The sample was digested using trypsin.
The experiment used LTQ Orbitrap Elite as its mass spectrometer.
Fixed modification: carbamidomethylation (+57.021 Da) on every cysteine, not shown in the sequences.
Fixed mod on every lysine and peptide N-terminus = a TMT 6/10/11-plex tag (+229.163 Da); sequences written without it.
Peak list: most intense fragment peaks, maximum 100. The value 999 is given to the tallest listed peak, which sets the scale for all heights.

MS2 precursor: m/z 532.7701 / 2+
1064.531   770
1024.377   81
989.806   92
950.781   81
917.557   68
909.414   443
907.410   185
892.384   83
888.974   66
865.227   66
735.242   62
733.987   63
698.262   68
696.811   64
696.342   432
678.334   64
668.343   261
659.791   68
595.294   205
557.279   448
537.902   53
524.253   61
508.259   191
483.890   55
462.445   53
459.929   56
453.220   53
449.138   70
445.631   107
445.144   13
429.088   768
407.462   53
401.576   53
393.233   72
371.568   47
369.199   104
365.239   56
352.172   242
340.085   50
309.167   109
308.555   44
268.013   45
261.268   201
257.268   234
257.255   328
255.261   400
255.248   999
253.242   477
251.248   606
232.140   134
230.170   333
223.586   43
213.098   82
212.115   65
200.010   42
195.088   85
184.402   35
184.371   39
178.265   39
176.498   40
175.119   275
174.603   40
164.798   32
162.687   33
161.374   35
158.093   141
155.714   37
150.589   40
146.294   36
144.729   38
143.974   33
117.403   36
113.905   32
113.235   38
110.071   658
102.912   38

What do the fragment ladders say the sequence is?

The neutral mass is 1063.526 Da for the 2+ precursor at m/z 532.7701.

From a start of water plus a proton (19.018), the y ions read from the C-terminal end:
y1 175.119: +156.101 = R
y2 232.140: +57.021 = G
y3 369.199: +137.059 = H
y5 557.279: +188.080 = possibly G + M, or S + T
What is left from the last y ion to MH+: 507.25 = possibly D + Y, or F + M, or M + M(+15.99), after taking off the terminal +229.16

b ions, from the N-terminus, starting at a proton (1.007):
b1 393.233: +392.226 = Y with the terminal +229.16
b2 508.259: +115.026 = D
b3 595.294: +87.035 = S
b4 696.342: +101.048 = T
Between the last b ion and the whole peptide (MH+ - H2O): 350.18 = a gap, not read here

The assignment is YDSTHGR, and calculation gives its mass as 1063.525 Da.

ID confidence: very high, 99%
Annotated peaks: 110.071 is imm H; 158.093 is y1-NH3; 175.119 is y1; 230.170 is whole tag; 232.140 is y2; 352.172 is y3-NH3; 365.239 is a1; 369.199 is y3; 393.233 is b1; 453.220 is y4-NH3; 508.259 is b2; 524.253 is prec-NH3^2+; 557.279 is y5; 595.294 is b3; 668.343 is a4; 678.334 is b4-H2O; 696.342 is b4; 1064.531 is prec